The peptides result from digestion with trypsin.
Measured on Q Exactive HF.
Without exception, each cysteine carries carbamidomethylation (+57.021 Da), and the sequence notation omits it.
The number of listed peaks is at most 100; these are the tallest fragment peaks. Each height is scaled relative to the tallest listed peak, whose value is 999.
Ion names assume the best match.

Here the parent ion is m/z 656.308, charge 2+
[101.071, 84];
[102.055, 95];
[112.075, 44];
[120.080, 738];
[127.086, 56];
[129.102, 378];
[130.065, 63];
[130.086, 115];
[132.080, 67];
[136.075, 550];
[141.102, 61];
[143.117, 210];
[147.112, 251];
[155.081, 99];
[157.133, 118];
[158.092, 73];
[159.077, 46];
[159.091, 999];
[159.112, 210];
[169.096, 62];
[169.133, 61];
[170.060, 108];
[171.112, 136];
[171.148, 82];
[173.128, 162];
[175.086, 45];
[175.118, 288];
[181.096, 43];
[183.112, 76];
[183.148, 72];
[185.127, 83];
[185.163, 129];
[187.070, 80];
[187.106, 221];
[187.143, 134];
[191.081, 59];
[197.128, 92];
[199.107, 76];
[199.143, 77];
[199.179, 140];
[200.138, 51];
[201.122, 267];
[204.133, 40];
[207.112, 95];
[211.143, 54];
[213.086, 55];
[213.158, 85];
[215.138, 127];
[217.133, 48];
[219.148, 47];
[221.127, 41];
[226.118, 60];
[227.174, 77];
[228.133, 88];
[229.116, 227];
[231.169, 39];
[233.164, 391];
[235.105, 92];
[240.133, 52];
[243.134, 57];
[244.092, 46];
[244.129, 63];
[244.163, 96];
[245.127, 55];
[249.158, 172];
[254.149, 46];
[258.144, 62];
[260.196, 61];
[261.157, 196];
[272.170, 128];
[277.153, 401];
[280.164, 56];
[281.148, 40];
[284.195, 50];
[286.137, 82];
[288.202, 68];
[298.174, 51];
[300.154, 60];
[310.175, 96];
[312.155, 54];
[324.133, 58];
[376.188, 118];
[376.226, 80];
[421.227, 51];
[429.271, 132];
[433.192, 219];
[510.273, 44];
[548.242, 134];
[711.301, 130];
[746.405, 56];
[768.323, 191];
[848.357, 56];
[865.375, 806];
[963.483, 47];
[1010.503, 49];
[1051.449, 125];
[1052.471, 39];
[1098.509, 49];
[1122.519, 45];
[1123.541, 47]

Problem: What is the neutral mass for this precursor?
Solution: Computed: 1310.601 Da. Method: (m/z − 1.00728) × 2.

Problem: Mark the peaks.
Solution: 120.080 F immonium; 136.075 Y immonium; 158.092 y1-NH3+; 159.091 W immonium; 175.118 y1+; 233.164 a2+; 245.127 y2-NH3+; 261.157 b2+; 376.188 y3+; 433.192 y8++; 548.242 y5+; 711.301 y6+; 768.323 y7+; 848.357 y8-NH3+; 865.375 y8+; 1051.449 y9+

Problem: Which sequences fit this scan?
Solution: FLWPGYGDNSR (99%)

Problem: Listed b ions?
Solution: b2.

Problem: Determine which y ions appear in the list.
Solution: y1, y3, y5, y6, y7, y8 and y9.

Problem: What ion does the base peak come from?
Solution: Ion: W immonium. m/z: 159.091. Corresponds to the immonium ion of tryptophan.